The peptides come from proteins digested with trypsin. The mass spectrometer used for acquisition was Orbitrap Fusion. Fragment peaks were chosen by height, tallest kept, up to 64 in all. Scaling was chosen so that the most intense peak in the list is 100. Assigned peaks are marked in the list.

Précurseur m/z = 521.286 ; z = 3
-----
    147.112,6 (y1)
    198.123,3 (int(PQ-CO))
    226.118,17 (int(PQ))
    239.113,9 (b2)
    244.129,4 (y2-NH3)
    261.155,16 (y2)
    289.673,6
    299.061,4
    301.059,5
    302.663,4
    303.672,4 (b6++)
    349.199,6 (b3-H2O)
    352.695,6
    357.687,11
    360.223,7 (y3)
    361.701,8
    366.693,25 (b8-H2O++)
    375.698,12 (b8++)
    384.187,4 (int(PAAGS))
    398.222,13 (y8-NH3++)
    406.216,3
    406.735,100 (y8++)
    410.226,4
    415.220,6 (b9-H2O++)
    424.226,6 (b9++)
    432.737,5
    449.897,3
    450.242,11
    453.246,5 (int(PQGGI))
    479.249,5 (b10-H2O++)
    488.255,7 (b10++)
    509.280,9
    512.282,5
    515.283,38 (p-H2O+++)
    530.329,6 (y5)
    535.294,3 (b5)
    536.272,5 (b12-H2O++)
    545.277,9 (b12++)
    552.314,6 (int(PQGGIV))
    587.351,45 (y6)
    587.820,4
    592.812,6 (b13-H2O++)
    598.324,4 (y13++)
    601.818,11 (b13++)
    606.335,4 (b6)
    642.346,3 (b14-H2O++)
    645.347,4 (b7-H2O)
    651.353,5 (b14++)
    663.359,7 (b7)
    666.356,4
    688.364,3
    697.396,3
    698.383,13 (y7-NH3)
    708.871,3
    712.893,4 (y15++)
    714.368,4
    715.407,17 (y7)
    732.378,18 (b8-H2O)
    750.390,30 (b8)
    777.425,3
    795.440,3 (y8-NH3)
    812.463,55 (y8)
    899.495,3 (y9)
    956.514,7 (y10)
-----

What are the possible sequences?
{"HTKPAAGSPQGGIVNK": "99%"}

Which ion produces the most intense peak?
m/z 406.735 is assigned as y8++, that is, the last 8 residues (PQGGIVNK), charge 2+.

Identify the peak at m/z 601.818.
It is b13++ at m/z 601.818: the first 13 residues (HTKPAAGSPQGGI), charge 2+.

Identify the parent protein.
Large ribosomal subunit protein uL24 (rplX, C0CVH5, [Clostridium] asparagiforme), residues 45 to 60.